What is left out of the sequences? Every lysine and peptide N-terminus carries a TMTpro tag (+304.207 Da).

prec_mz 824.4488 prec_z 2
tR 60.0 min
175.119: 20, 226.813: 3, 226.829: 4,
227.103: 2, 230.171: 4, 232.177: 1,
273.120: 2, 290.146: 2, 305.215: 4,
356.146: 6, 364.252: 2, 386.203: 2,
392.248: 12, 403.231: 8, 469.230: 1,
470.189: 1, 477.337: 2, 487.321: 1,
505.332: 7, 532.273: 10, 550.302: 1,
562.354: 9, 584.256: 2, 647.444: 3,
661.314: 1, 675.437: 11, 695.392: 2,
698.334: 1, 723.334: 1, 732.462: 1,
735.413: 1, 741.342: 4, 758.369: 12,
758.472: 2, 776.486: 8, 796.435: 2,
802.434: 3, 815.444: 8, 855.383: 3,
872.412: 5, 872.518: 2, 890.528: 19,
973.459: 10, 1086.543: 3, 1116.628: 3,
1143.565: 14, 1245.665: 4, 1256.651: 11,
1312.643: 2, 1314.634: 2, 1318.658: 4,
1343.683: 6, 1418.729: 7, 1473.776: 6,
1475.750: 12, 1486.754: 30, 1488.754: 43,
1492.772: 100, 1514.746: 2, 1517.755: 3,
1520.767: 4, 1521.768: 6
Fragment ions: y1 (175.119); int. PE (227.103); y2-NH3 (273.120); y2 (290.146); cleaved tag (305.215); int. PEE (356.146); a1 (364.252); y3-NH3 (386.203); b1 (392.248); y3 (403.231); int. PEEI (469.230); int. NPEE (470.189); a2 (477.337); b2-H2O (487.321); b2 (505.332); y4 (532.273); b3 (562.354); int. PEEID (584.256); a4 (647.444); y5 (661.314); b4 (675.437); y6-NH3 (741.342); y6 (758.369); b5-H2O (758.472); b5 (776.486); precursor-H2O++ (815.444); y7-NH3 (855.383); y7 (872.412); b6-H2O (872.518); b6 (890.528); y8 (973.459); y9 (1086.543); b8 (1116.628); y10 (1143.565); b9 (1245.665); y11 (1256.651); b11 (1473.776)
Likeliest peptide: SLGITNPEEIDR, confident, 99%
Chemical formula: C64[13C]7H119N17[15N]2O25
Calculated monoisotopic mass: 1646.8800 Da
Explained intensity: 48%
Bond coverage: 11 of 11
Order taken from the database: none

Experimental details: The proteins underwent trypsin digestion. Tandem mass spectra were obtained on Orbitrap Fusion Lumos.